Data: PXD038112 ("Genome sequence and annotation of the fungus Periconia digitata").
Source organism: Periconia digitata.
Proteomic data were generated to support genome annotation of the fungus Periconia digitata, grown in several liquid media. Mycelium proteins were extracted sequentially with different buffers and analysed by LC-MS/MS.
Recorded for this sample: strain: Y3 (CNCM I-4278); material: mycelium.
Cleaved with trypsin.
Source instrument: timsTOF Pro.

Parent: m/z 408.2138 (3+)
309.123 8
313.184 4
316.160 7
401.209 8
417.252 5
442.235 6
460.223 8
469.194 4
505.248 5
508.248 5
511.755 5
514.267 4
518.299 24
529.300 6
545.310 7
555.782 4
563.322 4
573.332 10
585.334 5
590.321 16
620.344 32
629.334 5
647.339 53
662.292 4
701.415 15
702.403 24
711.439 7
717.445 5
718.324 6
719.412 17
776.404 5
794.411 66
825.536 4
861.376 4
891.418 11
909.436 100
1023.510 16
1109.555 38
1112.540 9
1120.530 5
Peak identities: y(3) +NKR 417.252 | y(4) +T 518.299 | y(5) +E 647.339 | y(6) +F 794.411 | y(7) +D 909.436 | y(8) 2+ +L 511.755 | y(9) +S 1109.555 | y(5)-H2O 629.334 | y(6)-H2O 776.404 | y(7)-H2O 891.418
Peptide call: LSLDFETNKR (0.99)
Modified residues: none; Precursor error: -12.9 ppm; Matched intensity: 55%; Bonds covered: 7 of 9; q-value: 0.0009; From protein: 40S ribosomal protein S17 (PDIGIT_LOCUS10593, A0A9W4UMB0); Residues: 24-33; Organism: Periconia digitata; Observed mass: 1221.620 Da